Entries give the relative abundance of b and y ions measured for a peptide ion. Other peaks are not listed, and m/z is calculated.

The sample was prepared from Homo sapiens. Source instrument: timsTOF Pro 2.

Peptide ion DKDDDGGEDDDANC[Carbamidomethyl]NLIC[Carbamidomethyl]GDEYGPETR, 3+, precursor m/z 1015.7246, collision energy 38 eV
359.156:61 b3
474.165:514 b9^2
502.262:1000 y4
559.283:764 y5
589.192:176 b11^2
589.210:406 b5
592.238:689 y10^2
646.231:439 b6
648.780:892 y11^2
703.253:344 b7
705.322:426 y12^2
722.347:142 y6
761.747:581 b14^2
762.343:709 y13^2
818.769:412 b15^2
832.296:480 b8
851.389:378 y7
875.311:791 b16^2
899.380:378 y15^2
931.853:453 b17^2
934.899:608 y16^2
947.322:507 b9
966.416:676 y8
1011.868:662 b18^2
1023.438:487 y9
1040.379:291 b19^2
1049.926:399 y18^2
1097.892:372 b20^2
1162.414:392 b21^2
1171.960:358 y20^2
1183.468:757 y10
1243.945:277 b22^2
1248.413:534 b12
1272.456:277 b23^2
1296.552:412 y11
1320.982:574 b24^2
1401.522:446 y25^2
1409.637:263 y12
1436.027:74 b26^2
1636.530:128 b15

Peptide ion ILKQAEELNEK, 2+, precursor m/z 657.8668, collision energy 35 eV
390.198:454 y3
503.282:68 y4
632.325:344 y5
761.368:546 y6
812.451:337 b7
832.405:294 y7
925.535:55 b8
960.463:1000 y8
1039.578:429 b9
1088.558:399 y9
1168.621:479 b10

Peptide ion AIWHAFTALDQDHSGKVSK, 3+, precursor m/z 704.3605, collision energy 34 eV
371.208:331 b3
429.227:488 y8^2
449.732:711 b8^2
493.257:512 y9^2
508.267:521 b4
518.330:438 y5
579.304:471 b5
605.362:438 y6
607.312:678 y11^2
642.831:488 y12^2
693.355:413 y13^2
726.372:355 b6
742.421:504 y7
766.889:1000 y14^2
802.407:579 y15^2
827.420:231 b7
857.448:479 y8
870.937:430 y16^2
889.934:851 b16^2
898.457:215 b8
939.468:645 b17^2
963.977:488 y17^2
985.506:99 y9
1011.541:446 b9
1126.568:587 b10
1213.617:223 y11
1369.654:735 b12
1385.702:471 y13

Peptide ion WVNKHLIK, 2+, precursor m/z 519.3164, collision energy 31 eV
286.155:378 b2
510.340:274 y4
528.293:274 b4
638.435:682 y5
665.352:822 b5
752.478:911 y6
778.436:215 b6
851.546:1000 y7
891.520:274 b7

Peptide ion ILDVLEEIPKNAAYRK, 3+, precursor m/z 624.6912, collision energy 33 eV
342.202:701 b3
441.271:310 b4
466.277:413 y3
474.275:614 y8^2
530.817:380 y9^2
537.314:310 y4
554.355:370 b5
595.338:484 y10^2
608.352:473 y5
659.859:158 y11^2
683.397:321 b6
716.401:1000 y12^2
722.394:413 y6
765.936:804 y13^2
812.440:277 b7
823.449:842 y14^2
850.489:65 y7
879.991:837 y15^2
925.524:130 b8
947.542:538 y8
1060.626:424 y9
1189.669:272 y10
1318.711:54 y11
1431.795:207 y12